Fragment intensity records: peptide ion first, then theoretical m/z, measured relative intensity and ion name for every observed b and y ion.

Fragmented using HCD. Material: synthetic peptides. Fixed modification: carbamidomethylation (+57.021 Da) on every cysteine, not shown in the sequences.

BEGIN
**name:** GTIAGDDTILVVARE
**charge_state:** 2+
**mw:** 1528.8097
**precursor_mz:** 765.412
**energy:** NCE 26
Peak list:
- m/z 148.060 intensité 24 "y1"
- m/z 159.076 intensité 7 "b2"
- m/z 272.160 intensité 39 "b3"
- m/z 304.162 intensité 15 "y2"
- m/z 343.198 intensité 39 "b4"
- m/z 375.199 intensité 54 "y3"
- m/z 400.219 intensité 6 "b5"
- m/z 474.267 intensité 86 "y4"
- m/z 515.246 intensité 6 "b6"
- m/z 573.336 intensité 47 "y5"
- m/z 629.836 intensité 8 "y12++"
- m/z 686.420 intensité 64 "y6"
- m/z 691.886 intensité 11 "b14++"
- m/z 731.321 intensité 7 "b8"
- m/z 799.504 intensité 22 "y7"
- m/z 844.405 intensité 7 "b9"
- m/z 900.551 intensité 19 "y8"
- m/z 957.489 intensité 6 "b10"
- m/z 1015.578 intensité 23 "y9"
- m/z 1056.557 intensité 8 "b11"
- m/z 1130.605 intensité 25 "y10"
- m/z 1187.627 intensité 100 "y11"
- m/z 1258.664 intensité 60 "y12"
- m/z 1371.748 intensité 3 "y13"
END

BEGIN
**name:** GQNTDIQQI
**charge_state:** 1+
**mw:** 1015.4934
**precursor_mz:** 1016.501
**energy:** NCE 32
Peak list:
- m/z 132.102 intensité 27 "y1"
- m/z 186.087 intensité 89 "b2"
- m/z 260.160 intensité 75 "y2"
- m/z 300.130 intensité 49 "b3"
- m/z 388.219 intensité 44 "y3"
- m/z 401.178 intensité 69 "b4"
- m/z 516.205 intensité 100 "b5"
- m/z 629.289 intensité 76 "b6"
- m/z 757.348 intensité 31 "b7"
- m/z 885.406 intensité 24 "b8"
END

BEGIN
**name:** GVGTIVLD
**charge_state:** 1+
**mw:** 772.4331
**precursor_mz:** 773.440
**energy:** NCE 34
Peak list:
- m/z 157.097 intensité 20 "b2"
- m/z 214.119 intensité 11 "b3"
- m/z 247.129 intensité 30 "y2"
- m/z 315.166 intensité 76 "b4"
- m/z 346.197 intensité 15 "y3"
- m/z 428.250 intensité 100 "b5"
- m/z 459.281 intensité 9 "y4"
- m/z 527.319 intensité 54 "b6"
- m/z 640.403 intensité 22 "b7"
END

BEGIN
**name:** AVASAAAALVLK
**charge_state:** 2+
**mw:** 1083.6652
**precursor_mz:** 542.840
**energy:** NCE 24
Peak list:
- m/z 147.113 intensité 3 "y1"
- m/z 171.113 intensité 54 "b2"
- m/z 242.150 intensité 21 "b3"
- m/z 260.197 intensité 5 "y2"
- m/z 329.182 intensité 9 "b4"
- m/z 359.265 intensité 4 "y3"
- m/z 378.753 intensité 2 "y8++"
- m/z 400.219 intensité 9 "b5"
- m/z 422.269 intensité 2 "y9++"
- m/z 457.787 intensité 14 "y10++"
- m/z 471.256 intensité 6 "b6"
- m/z 472.349 intensité 4 "y4"
- m/z 507.321 intensité 2 "y11++"
- m/z 542.293 intensité 4 "b7"
- m/z 543.386 intensité 6 "y5"
- m/z 613.330 intensité 2 "b8"
- m/z 614.424 intensité 21 "y6"
- m/z 685.461 intensité 43 "y7"
- m/z 726.414 intensité 2 "b9"
- m/z 756.498 intensité 27 "y8"
- m/z 825.483 intensité 3 "b10"
- m/z 843.530 intensité 45 "y9"
- m/z 914.567 intensité 100 "y10"
END

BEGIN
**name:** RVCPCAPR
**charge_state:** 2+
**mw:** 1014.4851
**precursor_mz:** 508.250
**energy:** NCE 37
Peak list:
- m/z 175.119 intensité 100 "y1"
- m/z 256.177 intensité 14 "b2"
- m/z 257.134 intensité 14 "b4++"
- m/z 272.172 intensité 27 "y2"
- m/z 300.650 intensité 13 "y5++"
- m/z 337.149 intensité 10 "b5++"
- m/z 380.665 intensité 16 "y6++"
- m/z 416.207 intensité 65 "b3"
- m/z 503.239 intensité 16 "y4"
- m/z 513.260 intensité 8 "b4"
- m/z 600.292 intensité 93 "y5"
- m/z 673.291 intensité 58 "b5"
- m/z 744.328 intensité 96 "b6"
- m/z 760.323 intensité 89 "y6"
- m/z 841.381 intensité 20 "b7"
- m/z 859.391 intensité 100 "y7"
END

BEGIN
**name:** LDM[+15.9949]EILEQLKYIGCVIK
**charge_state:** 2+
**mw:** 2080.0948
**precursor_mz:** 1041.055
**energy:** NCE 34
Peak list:
- m/z 147.113 intensité 44 "y1"
- m/z 229.118 intensité 13 "b2"
- m/z 260.197 intensité 35 "y2"
- m/z 376.154 intensité 36 "b3"
- m/z 505.196 intensité 100 "b4"
- m/z 519.296 intensité 15 "y4"
- m/z 576.317 intensité 67 "y5"
- m/z 618.280 intensité 45 "b5"
- m/z 689.401 intensité 42 "y6"
- m/z 732.418 intensité 12 "y12++"
- m/z 753.400 intensité 12 "b12++"
- m/z 852.465 intensité 82 "y7"
- m/z 860.407 intensité 13 "b7"
- m/z 980.560 intensité 61 "y8"
- m/z 984.513 intensité 17 "y16++"
- m/z 1093.644 intensité 34 "y9"
- m/z 1221.702 intensité 44 "y10"
- m/z 1350.745 intensité 69 "y11"
- m/z 1392.708 intensité 15 "b11"
- m/z 1463.829 intensité 83 "y12"
- m/z 1576.913 intensité 16 "y13"
END

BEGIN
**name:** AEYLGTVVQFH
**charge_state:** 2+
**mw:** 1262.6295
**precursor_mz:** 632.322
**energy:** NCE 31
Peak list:
- m/z 156.077 intensité 28 "y1"
- m/z 201.087 intensité 94 "b2"
- m/z 303.145 intensité 35 "y2"
- m/z 364.150 intensité 75 "b3"
- m/z 431.204 intensité 20 "y3"
- m/z 477.234 intensité 4 "b4"
- m/z 530.272 intensité 30 "y4"
- m/z 532.282 intensité 4 "y9++"
- m/z 629.341 intensité 15 "y5"
- m/z 730.388 intensité 15 "y6"
- m/z 787.410 intensité 100 "y7"
- m/z 900.494 intensité 25 "y8"
- m/z 1063.557 intensité 12 "y9"
END

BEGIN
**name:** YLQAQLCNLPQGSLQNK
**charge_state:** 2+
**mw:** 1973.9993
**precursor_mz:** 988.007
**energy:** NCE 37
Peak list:
- m/z 147.113 intensité 5 "y1"
- m/z 261.156 intensité 27 "y2"
- m/z 277.155 intensité 29 "b2"
- m/z 389.214 intensité 12 "y3"
- m/z 405.213 intensité 36 "b3"
- m/z 476.250 intensité 15 "b4"
- m/z 502.298 intensité 15 "y4"
- m/z 589.330 intensité 13 "y5"
- m/z 604.309 intensité 6 "b5"
- m/z 646.352 intensité 32 "y6"
- m/z 717.393 intensité 4 "b6"
- m/z 774.410 intensité 4 "y7"
- m/z 871.463 intensité 100 "y8"
- m/z 984.547 intensité 11 "y9"
- m/z 1098.590 intensité 5 "y10"
- m/z 1104.551 intensité 1 "b9"
- m/z 1258.621 intensité 7 "y11"
- m/z 1371.705 intensité 5 "y12"
- m/z 1570.801 intensité 2 "y14"
END